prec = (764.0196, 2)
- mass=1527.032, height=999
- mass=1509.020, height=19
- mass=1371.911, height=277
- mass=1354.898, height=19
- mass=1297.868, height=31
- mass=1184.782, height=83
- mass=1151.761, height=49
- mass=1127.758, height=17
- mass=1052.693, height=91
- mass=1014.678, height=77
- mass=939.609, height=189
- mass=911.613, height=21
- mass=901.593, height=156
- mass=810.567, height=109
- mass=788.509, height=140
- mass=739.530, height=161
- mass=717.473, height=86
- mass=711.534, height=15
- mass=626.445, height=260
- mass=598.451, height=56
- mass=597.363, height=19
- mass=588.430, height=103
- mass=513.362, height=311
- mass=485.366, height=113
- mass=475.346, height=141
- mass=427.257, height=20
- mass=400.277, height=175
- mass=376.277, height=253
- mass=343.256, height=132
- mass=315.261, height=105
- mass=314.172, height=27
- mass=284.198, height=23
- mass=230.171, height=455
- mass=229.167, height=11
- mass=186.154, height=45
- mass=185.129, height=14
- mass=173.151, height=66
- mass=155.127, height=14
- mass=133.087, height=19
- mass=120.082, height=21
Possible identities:
1. [TMT6plex]-LGLILAEIVK[TMT6plex], 99%
Modifications: a TMT 6/10/11-plex tag on the N-terminus and a TMT 6/10/11-plex tag on K10
Chemical formula: C67[13C]8H133N13[15N]2O17
Monoisotopic mass: 1526.0213 Da
Backbone bonds with an ion: 9 of 9
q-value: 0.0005
Protein's organism: Cupriavidus necator
Precursor neutral mass: 1526.025 Da
Fragment ions: 185.129 internal-LA, 230.171 intact tag, 284.198 internal-GLI, 314.172 internal-LAE, 315.261 a1, 343.256 b1, 376.277 y1, 400.277 b2, 427.257 internal-ILAE, 475.346 y2, 485.366 a3, 513.362 b3, 588.430 y3, 598.451 a4, 626.445 b4, 711.534 a5, 717.473 y4, 739.530 b5, 788.509 y5, 810.567 b6, 901.593 y6, 911.613 a7, 939.609 b7, 1014.678 y7, 1052.693 b8, 1127.758 y8, 1151.761 b9, 1184.782 y9, 1527.032 precursor

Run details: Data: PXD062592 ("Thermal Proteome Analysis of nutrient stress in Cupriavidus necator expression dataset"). The sample was prepared from Cupriavidus necator H16. Sample details: strain: H16; material: cells. Enzyme used for proteolysis: trypsin. The experiment used Q Exactive as its mass spectrometer. Where isotope peaks gave a fragment's charge, it was converted to its singly charged m/z.